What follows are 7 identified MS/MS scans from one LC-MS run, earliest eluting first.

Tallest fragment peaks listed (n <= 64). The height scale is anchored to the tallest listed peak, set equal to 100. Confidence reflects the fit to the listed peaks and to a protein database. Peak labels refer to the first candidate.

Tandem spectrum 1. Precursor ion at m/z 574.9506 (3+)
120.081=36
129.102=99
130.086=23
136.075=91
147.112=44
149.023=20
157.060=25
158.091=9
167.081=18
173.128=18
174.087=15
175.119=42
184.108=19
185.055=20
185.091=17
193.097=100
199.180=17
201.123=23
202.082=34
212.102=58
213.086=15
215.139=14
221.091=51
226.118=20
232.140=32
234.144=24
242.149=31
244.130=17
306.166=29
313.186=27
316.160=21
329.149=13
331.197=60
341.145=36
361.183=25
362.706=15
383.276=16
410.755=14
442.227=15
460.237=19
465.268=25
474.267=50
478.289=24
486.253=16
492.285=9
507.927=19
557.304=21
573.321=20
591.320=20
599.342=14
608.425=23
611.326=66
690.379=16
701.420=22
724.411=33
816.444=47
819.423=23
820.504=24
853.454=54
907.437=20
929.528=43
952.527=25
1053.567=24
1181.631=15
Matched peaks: {"158.091": "y1-NH3", "174.087": "a2", "175.119": "y1", "185.055": "b2-NH3", "202.082": "b2", "232.140": "y2", "306.166": "y5++", "341.145": "internal PNE", "361.183": "y3", "362.706": "y6++", "474.267": "y4", "507.927": "y14+++", "591.320": "y11++", "611.326": "y5", "724.411": "y6", "853.454": "y7", "952.527": "y8", "1053.567": "y9", "1181.631": "y11"}
Leading candidate: SNPNEGATVEIHLEGR
Confidence in the match: confident
Elemental formula: C71H115N23O27
Monoisotopic mass: 1721.8333 Da
Error: -1.9 ppm
Cleavages seen: 11 of 15
Taxon: Homo sapiens
Residues whose order the peaks leave open: S1-N2, P3-E5, G6-A7

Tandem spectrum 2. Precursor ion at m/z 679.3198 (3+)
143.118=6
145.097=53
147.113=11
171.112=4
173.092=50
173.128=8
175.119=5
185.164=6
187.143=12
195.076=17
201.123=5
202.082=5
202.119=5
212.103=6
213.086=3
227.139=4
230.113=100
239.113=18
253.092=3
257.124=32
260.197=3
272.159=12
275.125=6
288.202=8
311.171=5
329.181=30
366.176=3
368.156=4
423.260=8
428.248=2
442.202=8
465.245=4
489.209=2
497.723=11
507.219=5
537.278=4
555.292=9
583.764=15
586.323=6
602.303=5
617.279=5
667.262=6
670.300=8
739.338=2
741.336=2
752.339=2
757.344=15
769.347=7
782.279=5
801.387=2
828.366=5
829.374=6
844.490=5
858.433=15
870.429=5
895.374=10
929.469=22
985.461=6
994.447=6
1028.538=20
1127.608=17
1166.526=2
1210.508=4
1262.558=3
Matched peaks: {"145.097": "a2", "173.092": "b2", "239.113": "y2-H2O", "257.124": "y2", "272.159": "b3", "366.176": "internal IDH", "368.156": "y3-NH3", "442.202": "y4", "465.245": "internal VIDH", "537.278": "y5-H2O", "555.292": "y5", "583.764": "b10++", "739.338": "y7-H2O", "741.336": "b13++", "757.344": "y7", "870.429": "y8", "985.461": "y9", "1166.526": "b10", "1262.558": "y11"}
Leading candidate: TAVIDHHNYDISDLGQHT
Confidence in the match: confident
Elemental formula: C87H130N26O31
Monoisotopic mass: 2034.9395 Da
Error: -1.0 ppm
Cleavages seen: 9 of 17
Taxon: Homo sapiens
Residues whose order the peaks leave open: T1-A2, I4-H7, N8-Y9, S12-D13, G15-Q16, H17-T18

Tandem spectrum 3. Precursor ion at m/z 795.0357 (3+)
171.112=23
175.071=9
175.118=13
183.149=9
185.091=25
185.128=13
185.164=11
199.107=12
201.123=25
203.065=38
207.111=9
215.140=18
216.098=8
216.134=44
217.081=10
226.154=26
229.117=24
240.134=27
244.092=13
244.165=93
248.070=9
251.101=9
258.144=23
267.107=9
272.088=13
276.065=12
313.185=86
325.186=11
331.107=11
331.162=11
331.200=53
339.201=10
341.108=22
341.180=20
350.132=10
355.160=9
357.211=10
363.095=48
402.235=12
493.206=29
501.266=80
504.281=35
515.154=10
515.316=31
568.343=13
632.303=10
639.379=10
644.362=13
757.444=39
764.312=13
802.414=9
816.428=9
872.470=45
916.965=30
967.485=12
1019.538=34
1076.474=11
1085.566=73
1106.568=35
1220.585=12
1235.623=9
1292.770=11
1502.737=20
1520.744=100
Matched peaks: {"171.112": "internal TP-CO", "175.071": "a2", "185.091": "internal PS", "185.128": "internal LA", "199.107": "internal TP", "201.123": "internal DL-CO", "203.065": "b2", "216.134": "internal SK", "217.081": "internal SE", "226.154": "y2-H2O", "229.117": "internal DL", "244.165": "y2", "248.070": "internal C(+57.02)S", "276.065": "internal DC(+57.02)", "313.185": "y3-H2O", "331.200": "y3", "350.132": "internal SFD", "363.095": "b3", "402.235": "y4", "501.266": "y9-H2O++", "515.316": "y5", "644.362": "y6", "757.444": "y7", "872.470": "y8", "916.965": "y17++", "967.485": "y18++", "1019.538": "y9", "1106.568": "y10", "1235.623": "y11", "1502.737": "y14-H2O", "1520.744": "y14"}
Leading candidate: SDC(+57.02)STPSKPTSESFDLELASPK
Confidence in the match: confident
Elemental formula: C100H159N25O40S
Monoisotopic mass: 2382.0897 Da
Error: -1.9 ppm
Cleavages seen: 15 of 21
Taxon: Homo sapiens
Residues whose order the peaks leave open: S1-D2, P6-K8, P9-S11, P21-K22

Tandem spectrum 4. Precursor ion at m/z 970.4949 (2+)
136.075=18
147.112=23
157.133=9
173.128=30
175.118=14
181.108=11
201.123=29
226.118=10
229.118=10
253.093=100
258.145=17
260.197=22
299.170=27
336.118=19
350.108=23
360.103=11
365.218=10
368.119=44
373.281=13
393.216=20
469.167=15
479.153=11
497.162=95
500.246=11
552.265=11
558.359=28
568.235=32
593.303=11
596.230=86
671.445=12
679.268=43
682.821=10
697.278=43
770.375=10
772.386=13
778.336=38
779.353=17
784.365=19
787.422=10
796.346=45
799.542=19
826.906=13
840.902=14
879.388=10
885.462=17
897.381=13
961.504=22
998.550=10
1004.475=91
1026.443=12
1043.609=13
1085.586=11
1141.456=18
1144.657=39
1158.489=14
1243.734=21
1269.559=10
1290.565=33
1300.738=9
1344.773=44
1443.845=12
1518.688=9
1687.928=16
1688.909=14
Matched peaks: {"147.112": "y1", "173.128": "internal VT-CO", "201.123": "internal VT", "229.118": "internal EV", "253.093": "b2", "260.197": "y2", "299.170": "internal INA", "350.108": "b3-H2O", "360.103": "internal DDE", "368.119": "b3", "373.281": "y3", "469.167": "a4", "479.153": "b4-H2O", "497.162": "b4", "558.359": "y5", "568.235": "a5", "596.230": "b5", "671.445": "y6", "679.268": "b6-H2O", "682.821": "b12-H2O++", "697.278": "b6", "778.336": "b7-H2O", "784.365": "b14++", "796.346": "b7", "799.542": "y7", "840.902": "b15++", "879.388": "b8-H2O", "961.504": "parent-H2O++", "1026.443": "b9", "1043.609": "y9", "1141.456": "b10", "1144.657": "y10", "1243.734": "y11", "1269.559": "b11", "1344.773": "y12", "1443.845": "y13"}
Leading candidate: HDDEVTVTEDKINALIK
Confidence in the match: probable
Elemental formula: C83H138N22O31
Monoisotopic mass: 1938.9898 Da
Error: -7.5 ppm
Cleavages seen: 14 of 16
Taxon: Homo sapiens
Residues whose order the peaks leave open: H1-D2, N13-A14

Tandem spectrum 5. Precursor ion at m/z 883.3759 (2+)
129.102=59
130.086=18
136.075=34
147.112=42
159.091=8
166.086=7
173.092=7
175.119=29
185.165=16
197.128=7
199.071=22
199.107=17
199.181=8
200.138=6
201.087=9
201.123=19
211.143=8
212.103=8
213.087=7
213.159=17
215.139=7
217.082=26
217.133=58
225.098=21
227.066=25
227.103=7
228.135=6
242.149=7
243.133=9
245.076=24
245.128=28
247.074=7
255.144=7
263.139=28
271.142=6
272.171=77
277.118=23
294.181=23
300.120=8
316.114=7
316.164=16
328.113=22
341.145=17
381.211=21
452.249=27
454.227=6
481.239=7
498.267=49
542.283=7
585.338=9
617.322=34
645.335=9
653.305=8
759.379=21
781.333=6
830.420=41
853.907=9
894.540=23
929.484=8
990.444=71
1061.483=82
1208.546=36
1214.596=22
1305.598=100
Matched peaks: {"175.119": "y1", "199.107": "internal PE-CO", "213.087": "internal DP", "217.082": "a2", "217.133": "internal PF-CO", "227.066": "b2-H2O", "227.103": "internal PE", "245.076": "b2", "245.128": "internal PF", "255.144": "y2-NH3", "272.171": "y2", "316.164": "internal PFA", "328.113": "b3-H2O", "481.239": "y4-NH3", "498.267": "y4", "645.335": "y5", "653.305": "y11++", "759.379": "y6", "830.420": "y7", "990.444": "y8", "1061.483": "y9", "1208.546": "y10", "1305.598": "y11"}
Leading candidate: EDTDPFAC(+57.02)ANFPEPR
Confidence in the match: confident
Elemental formula: C76H108N20O27S
Monoisotopic mass: 1764.7413 Da
Error: -2.3 ppm
Cleavages seen: 11 of 14
Taxon: Homo sapiens
Residues whose order the peaks leave open: E1-D2, T3-D4, P12-E13

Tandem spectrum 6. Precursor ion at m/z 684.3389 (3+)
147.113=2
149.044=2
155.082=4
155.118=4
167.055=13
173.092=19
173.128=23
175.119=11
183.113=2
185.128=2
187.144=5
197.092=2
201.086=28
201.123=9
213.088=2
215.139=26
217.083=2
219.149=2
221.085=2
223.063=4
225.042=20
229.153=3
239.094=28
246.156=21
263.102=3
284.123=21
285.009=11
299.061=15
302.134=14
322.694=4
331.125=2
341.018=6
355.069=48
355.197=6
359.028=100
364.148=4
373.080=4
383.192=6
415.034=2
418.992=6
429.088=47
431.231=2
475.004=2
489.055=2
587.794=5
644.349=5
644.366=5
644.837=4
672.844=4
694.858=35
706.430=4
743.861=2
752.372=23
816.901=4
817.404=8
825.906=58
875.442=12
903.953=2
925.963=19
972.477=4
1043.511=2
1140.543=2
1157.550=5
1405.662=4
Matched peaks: {"173.092": "a2", "173.128": "internal TV-CO", "175.119": "y1", "183.113": "internal TV-H2O", "187.144": "internal TI-CO", "201.086": "b2", "201.123": "internal TV", "215.139": "internal TI", "217.083": "internal DT", "246.156": "y2", "263.102": "internal FD", "284.123": "b3-H2O", "302.134": "b3", "322.694": "y5++", "364.148": "internal FDT", "383.192": "b4-H2O", "587.794": "y10++", "694.858": "y12++", "743.861": "y13-NH3++", "752.372": "y13++", "816.901": "y14-H2O++", "817.404": "y14-H2O++ isotope", "825.906": "y14++", "875.442": "y15++", "925.963": "y16++", "972.477": "y8-NH3", "1043.511": "y9-NH3", "1157.550": "y10-NH3"}
Leading candidate: AETVFDTINAETDRLEAR
Confidence in the match: confident
Elemental formula: C86H139N25O33
Monoisotopic mass: 2049.9967 Da
Error: -0.9 ppm
Cleavages seen: 9 of 17
Taxon: Homo sapiens
Residues whose order the peaks leave open: A1-E2, T7-I8, N9-D13, R14-E16

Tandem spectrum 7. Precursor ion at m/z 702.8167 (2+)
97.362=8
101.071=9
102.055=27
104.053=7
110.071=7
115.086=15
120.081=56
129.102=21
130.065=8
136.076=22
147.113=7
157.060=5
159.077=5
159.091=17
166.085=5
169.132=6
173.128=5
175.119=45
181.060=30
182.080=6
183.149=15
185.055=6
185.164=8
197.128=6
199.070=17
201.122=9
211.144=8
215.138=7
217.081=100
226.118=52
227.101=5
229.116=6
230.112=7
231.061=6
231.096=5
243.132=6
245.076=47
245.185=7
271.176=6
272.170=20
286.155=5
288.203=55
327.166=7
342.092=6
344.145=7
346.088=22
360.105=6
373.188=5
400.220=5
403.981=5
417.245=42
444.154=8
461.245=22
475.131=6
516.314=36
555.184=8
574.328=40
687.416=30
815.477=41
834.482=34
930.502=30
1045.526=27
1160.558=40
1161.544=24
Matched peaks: {"102.055": "imm E", "159.091": "imm W", "175.119": "y1", "201.122": "internal DL-CO", "215.138": "internal EL-CO", "217.081": "a2", "229.116": "internal DL", "231.061": "internal DD", "243.132": "internal EL", "245.076": "b2", "271.176": "y2-NH3", "286.155": "internal WV", "288.203": "y2", "342.092": "b3-H2O", "344.145": "internal DDL", "346.088": "internal DDD", "360.105": "b3", "400.220": "y3-NH3", "417.245": "y3", "475.131": "b4", "516.314": "y4", "815.477": "y6", "930.502": "y7", "1045.526": "y8", "1160.558": "y9"}
Leading candidate: DEDDDLWVELR
Confidence in the match: confident
Elemental formula: C60H89N15O24
Monoisotopic mass: 1403.6205 Da
Error: -1.2 ppm
Cleavages seen: 8 of 10
Taxon: Homo sapiens
Residues whose order the peaks leave open: D1-E2, L6-W7

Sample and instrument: Organism: Homo sapiens. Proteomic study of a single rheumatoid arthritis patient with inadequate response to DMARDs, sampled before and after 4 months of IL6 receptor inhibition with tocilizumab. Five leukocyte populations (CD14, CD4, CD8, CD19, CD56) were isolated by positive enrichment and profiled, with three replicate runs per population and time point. Fragmentation method: HCD.